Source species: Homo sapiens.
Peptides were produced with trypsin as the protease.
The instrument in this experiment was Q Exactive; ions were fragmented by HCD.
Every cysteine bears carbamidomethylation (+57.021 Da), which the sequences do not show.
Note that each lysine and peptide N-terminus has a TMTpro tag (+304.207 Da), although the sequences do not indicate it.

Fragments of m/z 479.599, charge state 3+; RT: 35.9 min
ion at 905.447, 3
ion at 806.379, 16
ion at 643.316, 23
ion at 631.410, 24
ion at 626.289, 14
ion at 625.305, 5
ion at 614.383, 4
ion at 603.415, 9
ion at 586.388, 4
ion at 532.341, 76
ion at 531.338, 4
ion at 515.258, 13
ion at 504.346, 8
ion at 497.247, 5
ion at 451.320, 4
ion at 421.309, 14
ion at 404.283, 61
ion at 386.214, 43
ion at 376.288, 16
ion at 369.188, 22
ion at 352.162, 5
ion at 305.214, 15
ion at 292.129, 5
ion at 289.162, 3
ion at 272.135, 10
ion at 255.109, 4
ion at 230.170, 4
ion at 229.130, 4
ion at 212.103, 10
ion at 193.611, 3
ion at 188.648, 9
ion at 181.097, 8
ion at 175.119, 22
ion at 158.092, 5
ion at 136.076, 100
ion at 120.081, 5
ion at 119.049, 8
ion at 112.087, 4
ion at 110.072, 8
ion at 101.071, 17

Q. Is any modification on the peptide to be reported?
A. No, none.

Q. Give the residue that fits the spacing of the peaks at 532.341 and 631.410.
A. Gap of 99.069 observed, consistent with residue mass 99.068 for valine (V).

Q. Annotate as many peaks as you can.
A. 175.119 y(1) +R; 289.162 y(2) +N; 386.214 y(3) +P; 193.611 y(3)^2; 515.258 y(4) +E; 643.316 y(5) +Q; 806.379 y(6) +Y; 905.447 y(7) +V; 404.283 b(1) +V; 532.341 b(2) +Q; 631.410 b(3) +V; 158.092 y(1)-NH3; 272.135 y(2)-NH3; 369.188 y(3)-NH3; 497.247 y(4)-H2O; 625.305 y(5)-H2O; 626.289 y(5)-NH3; 614.383 b(3)-NH3; 376.288 a(1); 504.346 a(2); 603.415 a(3); 212.103 internal PN; 292.129 internal YQ; 101.071 Imm-Q; 112.087 Imm-R-NH3; 136.076 Imm-Y; 305.214 tag ion

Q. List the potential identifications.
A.
#1 VQVYQEPNR (firm)

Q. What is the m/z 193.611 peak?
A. m/z 193.611 is labelled y(3)^2, which refers to the last 3 residues (PNR), charge 2+.

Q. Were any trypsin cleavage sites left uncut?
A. There are none.